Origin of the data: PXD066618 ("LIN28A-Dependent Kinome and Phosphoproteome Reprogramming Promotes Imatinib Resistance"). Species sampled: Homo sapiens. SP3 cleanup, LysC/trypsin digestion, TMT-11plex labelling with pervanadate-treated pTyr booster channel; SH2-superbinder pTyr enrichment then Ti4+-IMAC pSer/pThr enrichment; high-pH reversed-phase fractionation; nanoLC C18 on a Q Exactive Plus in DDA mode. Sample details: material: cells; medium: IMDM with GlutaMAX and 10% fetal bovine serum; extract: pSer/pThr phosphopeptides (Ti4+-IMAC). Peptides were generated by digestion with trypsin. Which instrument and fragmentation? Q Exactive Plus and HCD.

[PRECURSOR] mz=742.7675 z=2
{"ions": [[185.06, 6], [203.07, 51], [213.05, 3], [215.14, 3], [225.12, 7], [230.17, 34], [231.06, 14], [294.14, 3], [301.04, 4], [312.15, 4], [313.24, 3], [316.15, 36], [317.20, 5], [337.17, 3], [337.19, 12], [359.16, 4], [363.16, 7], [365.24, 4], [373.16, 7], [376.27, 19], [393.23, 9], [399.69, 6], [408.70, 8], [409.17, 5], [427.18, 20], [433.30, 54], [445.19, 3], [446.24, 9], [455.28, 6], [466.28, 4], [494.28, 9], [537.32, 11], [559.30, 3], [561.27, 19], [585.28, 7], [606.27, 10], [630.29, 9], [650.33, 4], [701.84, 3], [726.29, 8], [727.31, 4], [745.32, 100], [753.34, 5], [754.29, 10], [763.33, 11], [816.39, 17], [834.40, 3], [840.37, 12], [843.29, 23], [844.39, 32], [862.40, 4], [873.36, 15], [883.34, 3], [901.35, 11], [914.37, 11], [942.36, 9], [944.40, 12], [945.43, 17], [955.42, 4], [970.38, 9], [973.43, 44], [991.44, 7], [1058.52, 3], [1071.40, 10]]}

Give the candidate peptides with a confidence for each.
[TMT6plex]-SEDS[Phospho]DVELS[Phospho]D (confident)

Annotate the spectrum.
ion	m/z
b5-H3PO4	745.32
y2-H3PO4	203.07
b7-H3PO4	973.43
y3-H3PO4	316.15
intact tag	230.17
b6-H3PO4	844.39
b5	843.29
b3	561.27
a6	914.37
b7	1071.40
b4-H3PO4	630.29
b6	942.36
b2	446.24
b1	317.20
y2	301.04
y4-H3PO4	445.19

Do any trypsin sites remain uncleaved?
No missed cleavages.

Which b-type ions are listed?
b1, b2, b3, b5, b6 and b7.

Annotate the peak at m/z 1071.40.
m/z 1071.40: b7, the first 7 residues (SEDSDVE), charge 1+.

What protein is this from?
Zinc finger MYM-type protein 4 (ZMYM4, Q5VZL5), residues 1539 to 1548.